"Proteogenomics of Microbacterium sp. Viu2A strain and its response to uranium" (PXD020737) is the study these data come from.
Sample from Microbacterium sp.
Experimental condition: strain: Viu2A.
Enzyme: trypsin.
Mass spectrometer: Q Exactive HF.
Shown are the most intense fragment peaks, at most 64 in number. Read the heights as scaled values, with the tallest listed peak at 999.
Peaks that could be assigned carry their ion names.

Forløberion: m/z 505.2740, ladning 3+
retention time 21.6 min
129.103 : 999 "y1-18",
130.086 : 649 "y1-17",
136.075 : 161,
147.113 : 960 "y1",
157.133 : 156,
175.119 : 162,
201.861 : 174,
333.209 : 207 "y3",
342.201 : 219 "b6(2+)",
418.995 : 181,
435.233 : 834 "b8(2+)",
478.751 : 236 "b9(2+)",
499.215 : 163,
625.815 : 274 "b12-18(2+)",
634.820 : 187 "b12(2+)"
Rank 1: RGVRVDADSPQSVK
P(correct): 0.90
Alternatives: -
Elemental formula: C62H108N22O22; Precursor mass error: -0.5 ppm; Matched intensity: 82%; Bond coverage: 6 of 13; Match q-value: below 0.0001; Residues whose order the peaks leave open: R1-D6, A7-D8, P10-Q11